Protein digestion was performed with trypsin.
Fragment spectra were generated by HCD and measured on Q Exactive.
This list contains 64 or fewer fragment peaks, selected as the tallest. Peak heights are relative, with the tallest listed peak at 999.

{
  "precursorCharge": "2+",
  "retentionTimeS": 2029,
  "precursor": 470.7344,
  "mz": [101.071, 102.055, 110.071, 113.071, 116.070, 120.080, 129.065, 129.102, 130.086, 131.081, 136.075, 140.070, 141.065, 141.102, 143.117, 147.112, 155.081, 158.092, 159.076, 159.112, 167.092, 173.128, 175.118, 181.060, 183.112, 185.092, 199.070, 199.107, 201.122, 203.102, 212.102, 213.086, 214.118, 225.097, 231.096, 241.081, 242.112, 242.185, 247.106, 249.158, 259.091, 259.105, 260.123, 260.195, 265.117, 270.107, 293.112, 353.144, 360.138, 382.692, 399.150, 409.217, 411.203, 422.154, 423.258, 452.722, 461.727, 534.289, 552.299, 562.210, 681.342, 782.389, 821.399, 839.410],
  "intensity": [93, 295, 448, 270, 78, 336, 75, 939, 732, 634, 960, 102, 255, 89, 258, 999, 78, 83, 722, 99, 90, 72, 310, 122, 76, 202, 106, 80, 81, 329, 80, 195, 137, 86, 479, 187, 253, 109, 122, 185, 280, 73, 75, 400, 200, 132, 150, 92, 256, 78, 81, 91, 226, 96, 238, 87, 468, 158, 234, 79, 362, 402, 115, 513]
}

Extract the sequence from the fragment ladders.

Precursor m/z 470.7344, charge 2+, neutral mass 939.454 Da.

y series from the C-terminal end, starting value H2O + H+ (19.018):
y1 147.112: +128.094 = K
y2 260.195: +113.083 = L/I
y3 423.258: +163.063 = Y
y4 552.299: +129.041 = E
y5 681.342: +129.043 = E
y6 782.389: +101.047 = T
y7 839.410: +57.021 = G
From: last y ion; to: whole peptide (MH+); difference: 101.05 = T

For the b series, read from the N-terminus and start from a proton (1.007):
b2 159.076: +158.069 = a gap that fits A + S, or G + T (order open)
b3 260.123: +101.047 = T

The peptide matched here is TGTEEYLK; its mass is calculated as 939.455 Da. These steps cannot tell L from I.

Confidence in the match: very high
Peak annotations: 102.055 imm E | 129.102 y1-H2O | 130.086 y1-NH3 | 131.081 a2 | 136.075 imm Y | 141.065 b2-H2O | 147.112 y1 | 159.076 b2 | 203.102 int TE-CO | 213.086 int TE-H2O | 231.096 int TE | 241.081 int EE-H2O | 242.112 b3-H2O | 242.185 y2-H2O | 259.091 int EE | 260.123 b3 | 260.195 y2 | 265.117 int EY-CO | 293.112 int EY | 360.138 int TEE | 382.692 y6-H2O^2 | 411.203 y7-H2O^2 | 422.154 int EEY | 423.258 y3 | 461.727 precursor-H2O^2 | 534.289 y4-H2O | 552.299 y4 | 681.342 y5 | 782.389 y6 | 821.399 y7-H2O | 839.410 y7